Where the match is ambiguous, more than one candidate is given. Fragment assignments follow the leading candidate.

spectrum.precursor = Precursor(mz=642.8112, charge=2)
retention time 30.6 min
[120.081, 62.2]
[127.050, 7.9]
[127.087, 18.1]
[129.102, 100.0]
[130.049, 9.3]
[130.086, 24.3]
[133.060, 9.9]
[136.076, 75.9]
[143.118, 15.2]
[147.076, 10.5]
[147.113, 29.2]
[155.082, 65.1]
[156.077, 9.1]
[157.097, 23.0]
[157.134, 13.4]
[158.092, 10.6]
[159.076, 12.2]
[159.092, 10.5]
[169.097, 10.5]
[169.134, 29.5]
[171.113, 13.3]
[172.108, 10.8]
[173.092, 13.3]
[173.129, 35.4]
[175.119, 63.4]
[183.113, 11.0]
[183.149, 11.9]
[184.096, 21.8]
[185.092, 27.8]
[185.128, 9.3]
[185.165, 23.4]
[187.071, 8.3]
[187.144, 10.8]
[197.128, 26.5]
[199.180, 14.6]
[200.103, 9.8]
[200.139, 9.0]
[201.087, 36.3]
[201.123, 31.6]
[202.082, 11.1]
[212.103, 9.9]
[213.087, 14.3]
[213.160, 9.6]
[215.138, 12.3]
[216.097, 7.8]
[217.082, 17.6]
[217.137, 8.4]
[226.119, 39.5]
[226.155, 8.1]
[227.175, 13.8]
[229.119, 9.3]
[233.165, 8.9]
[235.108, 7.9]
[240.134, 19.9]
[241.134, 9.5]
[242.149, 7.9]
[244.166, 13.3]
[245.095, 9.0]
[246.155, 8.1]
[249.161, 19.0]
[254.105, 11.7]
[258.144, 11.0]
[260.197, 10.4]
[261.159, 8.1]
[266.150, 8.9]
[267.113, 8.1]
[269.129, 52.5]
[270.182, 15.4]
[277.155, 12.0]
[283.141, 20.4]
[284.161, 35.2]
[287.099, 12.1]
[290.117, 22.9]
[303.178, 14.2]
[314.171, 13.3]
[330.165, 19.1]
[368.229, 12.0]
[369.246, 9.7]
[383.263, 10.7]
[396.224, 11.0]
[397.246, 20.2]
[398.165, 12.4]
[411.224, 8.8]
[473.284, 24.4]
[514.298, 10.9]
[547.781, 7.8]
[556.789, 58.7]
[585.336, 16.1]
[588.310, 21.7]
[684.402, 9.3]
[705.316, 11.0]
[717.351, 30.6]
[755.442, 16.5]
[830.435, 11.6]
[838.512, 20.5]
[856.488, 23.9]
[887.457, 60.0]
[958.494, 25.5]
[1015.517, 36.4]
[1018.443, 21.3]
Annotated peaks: {"175.12": "y1", "246.16": "y2", "473.28": "y4", "588.31": "y5", "717.35": "y6", "830.44": "y7", "887.46": "y8", "958.49": "y9", "1015.52": "y10", "556.79": "y11²⁺", "398.17": "b5", "158.09": "y1-NH3", "547.78": "y11-H2O²⁺"}
What it could be:
1) GDPGAGLEDNLAR: 99%
Molecular formula: C52H85N17O21
Calculated mass: 1283.6106 Da
Precursor mass error: -2.1 ppm
Backbone bonds with an ion: 10 of 12
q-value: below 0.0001
Cleavage: one end was not made by the enzyme
Order not shown by the fragments: G1-D2, N10-L11

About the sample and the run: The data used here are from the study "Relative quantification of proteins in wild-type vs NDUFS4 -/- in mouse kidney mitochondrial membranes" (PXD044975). The sample derives from Mus musculus. Kidney mitochondrial membranes (20 µg) digested with trypsin in 0.5% deoxycholate for 48 h; deoxycholate removed by ethyl acetate extraction; nano C18 reverse-phase LC, 84 min gradient; Q Exactive Plus, HCD top-10 DDA, label-free. Experimental condition: material: kidney mitochondrial membranes; genotype: wild type; health: healthy; time: age 4-5 weeks. enzyme=trypsin. The peptide ions were fragmented by HCD.